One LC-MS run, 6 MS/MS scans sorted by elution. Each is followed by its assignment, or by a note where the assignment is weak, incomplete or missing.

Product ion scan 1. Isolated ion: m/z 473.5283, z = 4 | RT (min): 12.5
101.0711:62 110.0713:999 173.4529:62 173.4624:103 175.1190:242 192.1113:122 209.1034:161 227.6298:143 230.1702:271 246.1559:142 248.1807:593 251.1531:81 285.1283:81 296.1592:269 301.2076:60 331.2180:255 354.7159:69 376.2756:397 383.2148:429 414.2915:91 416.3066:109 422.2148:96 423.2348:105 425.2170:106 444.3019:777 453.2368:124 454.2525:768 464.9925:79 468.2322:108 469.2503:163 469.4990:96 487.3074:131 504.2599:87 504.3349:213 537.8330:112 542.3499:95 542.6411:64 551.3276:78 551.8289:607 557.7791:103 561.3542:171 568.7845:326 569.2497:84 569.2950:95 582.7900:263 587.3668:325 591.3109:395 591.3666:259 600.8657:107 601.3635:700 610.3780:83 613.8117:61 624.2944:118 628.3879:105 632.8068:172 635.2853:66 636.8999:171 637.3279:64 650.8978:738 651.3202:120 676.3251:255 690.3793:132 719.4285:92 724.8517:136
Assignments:
mz,ion
175.1190,y1 +R
246.1559,y2 +A
383.2148,y3 +H
192.1113,y3++
454.2525,y4 +A
227.6298,y4++
591.3109,y5 +H
296.1592,y5++
690.3793,y6 +V
301.2076,b1 +(tmt)-A
101.0711,imm Q
110.0713,imm H
230.1702,tag ion
Top hit: (tmt)-ARALQTTEVVHAHAR as its M+2 isotope
P(correct): 90%
Formula: C78[13C]4H138N27[15N]O23

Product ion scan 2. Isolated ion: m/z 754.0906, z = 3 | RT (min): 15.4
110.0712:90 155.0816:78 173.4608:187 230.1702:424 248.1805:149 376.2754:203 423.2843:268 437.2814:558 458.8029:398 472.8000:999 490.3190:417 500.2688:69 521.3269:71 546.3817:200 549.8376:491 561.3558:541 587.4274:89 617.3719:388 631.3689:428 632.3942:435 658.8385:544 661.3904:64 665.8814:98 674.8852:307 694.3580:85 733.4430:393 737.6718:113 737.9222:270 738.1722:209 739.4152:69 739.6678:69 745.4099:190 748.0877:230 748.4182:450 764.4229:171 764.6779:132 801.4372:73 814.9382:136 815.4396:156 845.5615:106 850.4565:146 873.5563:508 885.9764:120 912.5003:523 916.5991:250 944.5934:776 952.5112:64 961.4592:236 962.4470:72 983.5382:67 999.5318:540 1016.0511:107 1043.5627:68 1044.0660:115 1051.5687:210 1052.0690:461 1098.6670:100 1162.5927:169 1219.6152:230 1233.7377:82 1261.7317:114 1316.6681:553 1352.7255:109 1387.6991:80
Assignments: none
Top hit: no reliable match

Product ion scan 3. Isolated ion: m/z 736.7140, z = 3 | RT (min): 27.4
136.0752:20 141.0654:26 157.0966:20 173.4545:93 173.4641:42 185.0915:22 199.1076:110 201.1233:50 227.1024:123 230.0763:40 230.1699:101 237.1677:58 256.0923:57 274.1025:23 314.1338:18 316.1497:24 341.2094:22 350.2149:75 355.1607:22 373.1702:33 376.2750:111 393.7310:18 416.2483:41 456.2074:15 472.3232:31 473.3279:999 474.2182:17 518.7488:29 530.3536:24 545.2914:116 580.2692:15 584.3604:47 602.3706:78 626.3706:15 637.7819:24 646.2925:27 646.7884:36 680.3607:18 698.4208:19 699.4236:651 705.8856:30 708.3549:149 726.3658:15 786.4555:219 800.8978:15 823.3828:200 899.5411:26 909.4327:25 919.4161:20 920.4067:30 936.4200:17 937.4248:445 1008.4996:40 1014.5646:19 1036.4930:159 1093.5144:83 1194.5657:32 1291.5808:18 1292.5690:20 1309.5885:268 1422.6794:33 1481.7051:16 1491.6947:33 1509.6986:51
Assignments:
mz,ion
376.2750,y1 +K(tmt)
473.3279,y2 +P
237.1677,y2++
602.3706,y3 +E
699.4236,y4 +P
350.2149,y4++
786.4555,y5 +S
393.7310,y5++
899.5411,y6 +L
1014.5646,y7 +D
416.2483,b1 +(tmt)-W
545.2914,b2 +E
708.3549,b3 +Y
823.3828,b4 +N(deam)
937.4248,b5 +N
1036.4930,b6 +V
1093.5144,b7 +G
1194.5657,b8 +T
1309.5885,b9 +D
1422.6794,b10 +L
1509.6986,b11 +S
584.3604,y3-H2O
341.2094,y4-H2O++
919.4161,b5-H2O
920.4067,b5-NH3
1291.5808,b9-H2O
1292.5690,b9-NH3
1491.6947,b11-H2O
680.3607,a3
909.4327,a5
1008.4996,a6
1481.7051,a11
157.0966,internal-VG
185.0915,internal-SP
199.1076,internal-PE-CO
201.1233,internal-LS
227.1024,internal-PE
230.0763,internal-N(deam)N
256.0923,internal-GTD-H2O
274.1025,internal-GTD
314.1338,internal-SPE
316.1497,internal-DLS
373.1702,internal-VGTD
136.0752,imm Y
230.1699,tag ion
Top hit: (tmt)-WEYN(deam)NVGTDLSPEPK(tmt)
P(correct): 95%
Formula: C94[13C]8H152N20[15N]2O32

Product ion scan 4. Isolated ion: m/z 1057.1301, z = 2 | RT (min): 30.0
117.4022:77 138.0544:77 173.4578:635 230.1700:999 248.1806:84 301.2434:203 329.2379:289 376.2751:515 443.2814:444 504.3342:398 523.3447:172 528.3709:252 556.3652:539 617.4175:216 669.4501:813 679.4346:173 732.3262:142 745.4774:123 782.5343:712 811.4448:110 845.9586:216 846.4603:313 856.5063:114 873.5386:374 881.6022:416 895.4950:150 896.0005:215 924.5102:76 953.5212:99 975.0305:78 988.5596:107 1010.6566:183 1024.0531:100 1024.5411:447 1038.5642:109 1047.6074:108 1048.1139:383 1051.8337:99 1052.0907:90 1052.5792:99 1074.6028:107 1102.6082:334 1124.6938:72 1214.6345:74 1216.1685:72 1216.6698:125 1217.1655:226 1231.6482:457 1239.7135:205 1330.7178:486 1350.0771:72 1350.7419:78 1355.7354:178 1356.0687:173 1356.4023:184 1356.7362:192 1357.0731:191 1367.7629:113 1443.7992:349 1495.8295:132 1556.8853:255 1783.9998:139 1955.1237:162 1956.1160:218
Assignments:
mz,ion
376.2751,y1 +K(tmt)
504.3342,y2 +Q
617.4175,y3 +L
745.4774,y4 +Q
873.5386,y5 +Q
988.5596,y6 +D
1102.6082,y7 +N
1231.6482,y8 +E
1330.7178,y9 +V
1443.7992,y10 +L
1556.8853,y11 +L
1783.9998,y13 +NI
329.2379,b1 +(tmt)-V
443.2814,b2 +N
556.3652,b3 +I
669.4501,b4 +L
782.5343,b5 +L
881.6022,b6 +V
1124.6938,b8 +EN
1239.7135,b9 +D
1367.7629,b10 +Q
1495.8295,b11 +Q
856.5063,y5-NH3
1350.7419,b10-NH3
301.2434,a1
528.3709,a3
1048.1139,parent-NH3++
230.1700,tag ion
Top hit: (tmt)-VNILLVENDQQLQK(tmt) as its M+1 isotope
P(correct): 99%
Formula: C88[13C]8H164N22[15N]2O28

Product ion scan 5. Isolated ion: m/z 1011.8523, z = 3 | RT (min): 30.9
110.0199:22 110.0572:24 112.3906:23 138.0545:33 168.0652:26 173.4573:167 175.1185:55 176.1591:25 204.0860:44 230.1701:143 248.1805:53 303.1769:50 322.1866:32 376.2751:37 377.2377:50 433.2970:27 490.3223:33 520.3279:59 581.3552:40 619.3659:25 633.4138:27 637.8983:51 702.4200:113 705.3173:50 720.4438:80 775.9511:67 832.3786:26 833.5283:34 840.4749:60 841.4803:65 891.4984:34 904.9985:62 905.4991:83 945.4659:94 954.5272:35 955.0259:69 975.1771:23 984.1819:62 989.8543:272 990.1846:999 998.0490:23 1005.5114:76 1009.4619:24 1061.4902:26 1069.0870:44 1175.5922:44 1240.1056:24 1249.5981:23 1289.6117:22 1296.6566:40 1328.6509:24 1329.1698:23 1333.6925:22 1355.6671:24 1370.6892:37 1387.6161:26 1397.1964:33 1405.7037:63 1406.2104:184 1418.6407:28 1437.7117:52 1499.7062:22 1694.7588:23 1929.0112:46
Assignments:
mz,ion
175.1185,y1 +R
303.1769,y2 +Q
1009.4619,y8
377.2377,b1 +(tmt)-F
490.3223,b2 +L
619.3659,b3 +E
581.3552,b6++ +ANK(tmt)
637.8983,b7++ +I
702.4200,b8++ +E
775.9511,b9++ +F
840.4749,b10++ +E
904.9985,b11++ +E
954.5272,b12++ +V
832.3786,y7-CH4SO
945.4659,y8-CH4SO
989.8543,parent-CH4SO+++
1005.5114,parent-NH3+++
230.1701,tag ion
905.4991,b11++ isotope
955.0259,b12++ isotope
990.1846,parent-CH4SO+++ isotope
Top hit: (tmt)-FLEANK(tmt)IEFEEVDITM(ox)SEEQR as its M+2 isotope
P(correct): 99%
Formula: C127[13C]8H213N29[15N]2O45S

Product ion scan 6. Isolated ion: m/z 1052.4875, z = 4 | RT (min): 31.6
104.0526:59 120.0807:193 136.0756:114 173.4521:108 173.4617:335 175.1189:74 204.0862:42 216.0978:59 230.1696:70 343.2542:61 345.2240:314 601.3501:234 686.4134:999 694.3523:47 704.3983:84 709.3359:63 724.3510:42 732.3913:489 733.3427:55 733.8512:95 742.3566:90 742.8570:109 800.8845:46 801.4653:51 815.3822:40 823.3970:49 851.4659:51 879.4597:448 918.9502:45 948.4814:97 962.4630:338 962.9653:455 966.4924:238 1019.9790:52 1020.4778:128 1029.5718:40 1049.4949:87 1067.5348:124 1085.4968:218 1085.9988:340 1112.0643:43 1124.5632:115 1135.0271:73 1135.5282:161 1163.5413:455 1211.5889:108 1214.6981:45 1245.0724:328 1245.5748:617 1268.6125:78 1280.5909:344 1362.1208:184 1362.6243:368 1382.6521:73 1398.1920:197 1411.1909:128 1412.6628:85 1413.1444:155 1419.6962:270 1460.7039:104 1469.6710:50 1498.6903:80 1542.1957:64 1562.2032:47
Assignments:
mz,ion
175.1189,y1 +R
345.2240,y3 +LG
694.3523,y6 +AYD
823.3970,y7 +E
1049.4949,y9 +PE
1460.7039,y13
918.9502,y16++ +GYR
962.4630,y17++ +S
1019.9790,y18++ +D
1085.4968,y19++ +M
1135.0271,y20++ +V
1163.5413,y21++ +G
1245.0724,y22++ +Y
1280.5909,y23++ +A
1362.1208,y24++ +Y
1469.6710,y26++ +NT
343.2542,b1 +(tmt)-L
601.3501,b4 +SGN
732.3913,b5 +M
879.4597,b6 +F
966.4924,b7 +S
1067.5348,b8 +T
1124.5632,b9 +G
1211.5889,b10 +S
1268.6125,b11 +G
1382.6521,b12 +N
948.4814,b7-H2O
1413.1444,b25-H2O++
704.3983,a5
851.4659,a6
216.0978,internal-NT
104.0526,imm M
120.0807,imm F
136.0756,imm Y
230.1696,tag ion
962.9653,y17++ isotope
1020.4778,y18++ isotope
1085.9988,y19++ isotope
1135.5282,y20++ isotope
1245.5748,y22++ isotope
1362.6243,y24++ isotope
Top hit: (tmt)-LSGNMFSTGSGNTYAYGVMDSGYRPNLSPEEAYDLGR as its M+1 isotope
P(correct): 85%
Lower-ranked matches: (tmt)-LSGNMFSTGSGN(deam)TYAYGVMDSGYRPNLSPEEAYDLGR, 10%
Either deamidation, or the instrument picked a heavier isotope.
Formula: C179[13C]4H274N47[15N]O62S2

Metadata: Sample species: Homo sapiens. The sample: material: sperm from semen; clinical group: normal. The digest was prepared with trypsin. The mass spectrometer used was Orbitrap Fusion, with HCD as the fragmentation method.